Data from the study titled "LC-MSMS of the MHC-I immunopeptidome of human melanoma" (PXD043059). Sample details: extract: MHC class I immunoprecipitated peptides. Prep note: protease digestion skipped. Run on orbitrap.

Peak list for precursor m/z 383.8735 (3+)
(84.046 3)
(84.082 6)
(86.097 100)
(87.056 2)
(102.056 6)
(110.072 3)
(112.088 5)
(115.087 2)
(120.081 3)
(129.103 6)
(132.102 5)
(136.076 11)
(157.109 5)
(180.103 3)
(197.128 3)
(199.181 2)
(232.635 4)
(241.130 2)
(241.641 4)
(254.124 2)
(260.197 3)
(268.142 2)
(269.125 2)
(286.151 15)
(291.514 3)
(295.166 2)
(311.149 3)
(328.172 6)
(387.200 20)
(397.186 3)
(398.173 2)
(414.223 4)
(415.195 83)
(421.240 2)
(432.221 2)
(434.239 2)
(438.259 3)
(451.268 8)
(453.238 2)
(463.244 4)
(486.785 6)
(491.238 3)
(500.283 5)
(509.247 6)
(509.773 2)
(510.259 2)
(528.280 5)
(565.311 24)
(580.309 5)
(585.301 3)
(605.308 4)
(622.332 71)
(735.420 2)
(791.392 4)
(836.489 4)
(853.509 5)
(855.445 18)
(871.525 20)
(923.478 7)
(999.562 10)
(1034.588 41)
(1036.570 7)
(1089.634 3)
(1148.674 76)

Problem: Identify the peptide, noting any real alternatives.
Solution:
1. REEIGNRYI	99%

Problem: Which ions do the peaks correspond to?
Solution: [(84.046, "E-H2O immonium"), (86.097, "L/I immonium"), (87.056, "N immonium"), (102.056, "E immonium"), (112.088, "R-NH3 immonium"), (132.102, "y1+"), (136.076, "Y immonium"), (268.142, "b2-H2O+"), (269.125, "b2-NH3+"), (286.151, "b2+"), (295.166, "y2+"), (328.172, "internal GNR"), (387.200, "a3+"), (397.186, "b3-H2O+"), (398.173, "b3-NH3+"), (415.195, "b3+"), (434.239, "y3-NH3+"), (451.268, "y3+"), (491.238, "internal GNRY"), (500.283, "a4+"), (528.280, "b4+"), (565.311, "y4+"), (585.301, "b5+"), (605.308, "y5-NH3+"), (622.332, "y5+"), (735.420, "y6+"), (855.445, "b7+")]

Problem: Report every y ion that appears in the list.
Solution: y1, y2, y3, y4, y5 and y6.